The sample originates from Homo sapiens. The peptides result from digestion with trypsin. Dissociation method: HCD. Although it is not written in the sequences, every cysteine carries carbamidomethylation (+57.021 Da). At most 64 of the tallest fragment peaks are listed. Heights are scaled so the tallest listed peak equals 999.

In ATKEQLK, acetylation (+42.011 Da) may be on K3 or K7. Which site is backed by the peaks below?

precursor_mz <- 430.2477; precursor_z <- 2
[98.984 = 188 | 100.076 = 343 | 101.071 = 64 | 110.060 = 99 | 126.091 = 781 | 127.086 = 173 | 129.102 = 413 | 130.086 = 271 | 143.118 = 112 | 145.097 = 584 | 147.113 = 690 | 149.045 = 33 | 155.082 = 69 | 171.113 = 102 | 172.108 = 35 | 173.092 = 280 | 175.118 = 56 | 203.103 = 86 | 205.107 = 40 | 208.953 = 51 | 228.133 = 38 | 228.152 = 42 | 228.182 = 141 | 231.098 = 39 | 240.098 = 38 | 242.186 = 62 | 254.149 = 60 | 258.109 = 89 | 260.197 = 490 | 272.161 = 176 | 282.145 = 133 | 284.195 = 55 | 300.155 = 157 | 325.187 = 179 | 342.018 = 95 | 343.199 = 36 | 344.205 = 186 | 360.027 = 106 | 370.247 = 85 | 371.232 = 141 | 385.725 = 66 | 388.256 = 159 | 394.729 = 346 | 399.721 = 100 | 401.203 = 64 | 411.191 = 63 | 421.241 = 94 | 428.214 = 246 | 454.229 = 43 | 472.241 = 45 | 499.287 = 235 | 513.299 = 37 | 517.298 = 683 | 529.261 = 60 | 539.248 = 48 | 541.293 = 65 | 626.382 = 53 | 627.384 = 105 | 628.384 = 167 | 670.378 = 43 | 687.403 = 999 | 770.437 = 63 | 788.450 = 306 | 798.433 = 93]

ATK[+42.0106]EQLK, with K3 as the site. Checked against y1 at 147.113, y2 at 260.197 and y4 at 517.298: K3 fits, no fit for K7.

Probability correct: 0.90
Peak identities: y1 +K 147.113; y2 +L 260.197; y3 +Q 388.256; y4 +E 517.298; y5 +K[+42.0106] 687.403; y5++ 344.205; y6 +T 788.450; y6++ 394.729; b2 +AT 173.092; b3 +K[+42.0106] 343.199; b4 +E 472.241; y1-H2O 129.102; y1-NH3 130.086; y2-H2O 242.186; y3-H2O 370.247; y3-NH3 371.232; y4-H2O 499.287; y5-NH3 670.378; y6-H2O 770.437; y6-H2O++ 385.725; b2-H2O 155.082; b3-H2O 325.187; b4-H2O 454.229; a2 145.097; precursor-H2O++ 421.241; internal EQ-H2O 240.098; internal TK[+42.0106]-H2O 254.149; internal EQ 258.109; internal TK[+42.0106] 272.161; internal K[+42.0106]E-H2O 282.145; internal K[+42.0106]E 300.155; internal TK[+42.0106]E 401.203; internal K[+42.0106]EQ 428.214; internal TK[+42.0106]EQ 529.261; Imm-Q 101.071; Imm-K(ac)-NH3 126.091; Imm-K(ac) 143.118